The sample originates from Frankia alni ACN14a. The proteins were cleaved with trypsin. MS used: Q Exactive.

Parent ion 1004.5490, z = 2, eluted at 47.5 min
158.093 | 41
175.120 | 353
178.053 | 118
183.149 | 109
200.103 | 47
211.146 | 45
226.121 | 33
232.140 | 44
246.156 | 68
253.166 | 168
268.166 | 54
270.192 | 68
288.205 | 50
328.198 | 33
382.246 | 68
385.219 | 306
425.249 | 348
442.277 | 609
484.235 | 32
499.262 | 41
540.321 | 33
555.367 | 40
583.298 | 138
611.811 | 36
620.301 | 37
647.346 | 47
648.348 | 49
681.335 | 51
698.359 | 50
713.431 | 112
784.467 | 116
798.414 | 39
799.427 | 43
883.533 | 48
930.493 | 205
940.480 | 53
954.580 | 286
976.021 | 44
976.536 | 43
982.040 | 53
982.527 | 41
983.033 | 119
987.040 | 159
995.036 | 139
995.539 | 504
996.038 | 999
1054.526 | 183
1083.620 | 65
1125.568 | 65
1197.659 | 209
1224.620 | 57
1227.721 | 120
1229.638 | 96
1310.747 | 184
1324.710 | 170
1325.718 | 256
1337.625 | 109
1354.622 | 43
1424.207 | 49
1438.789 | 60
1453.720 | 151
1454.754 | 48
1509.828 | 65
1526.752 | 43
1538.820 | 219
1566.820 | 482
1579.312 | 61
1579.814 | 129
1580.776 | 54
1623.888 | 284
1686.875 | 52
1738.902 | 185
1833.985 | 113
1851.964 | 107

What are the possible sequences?
LRDNAQLNEAVASAIPLGR
Certainty: 0.99
Competing matches: none close

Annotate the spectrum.
  175.120 y1+
  232.140 y2+
  442.277 y4+
  555.367 y5+
  713.431 y7+
  784.467 y8+
  883.533 y9+
  954.580 y10+
  1083.620 y11+
  1197.659 y12+
  1310.747 y13+
  1438.789 y14+
  1509.828 y15+
  1623.888 y16+
  1738.902 y17+
  270.192 b2+
  385.219 b3+
  499.262 b4+
  698.359 b6+
  1054.526 b9+
  1125.568 b10+
  1224.620 b11+
  648.348 b12++
  1453.720 b14+
  1566.820 b15+
  1833.985 b18+
  158.093 y1-NH3+
  328.198 y3-NH3+
  425.249 y4-NH3+
  253.166 b2-NH3+
  681.335 b6-NH3+
  1538.820 a15+
  995.539 prec-H2O++
  996.038 prec-NH3++
  183.149 int(IP-CO)
  200.103 int(AQ)
  211.146 int(IP)
  268.166 int(PLG)

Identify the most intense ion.
Ion: prec-NH3++. m/z: 996.038. Corresponds to the whole peptide after loss of ammonia.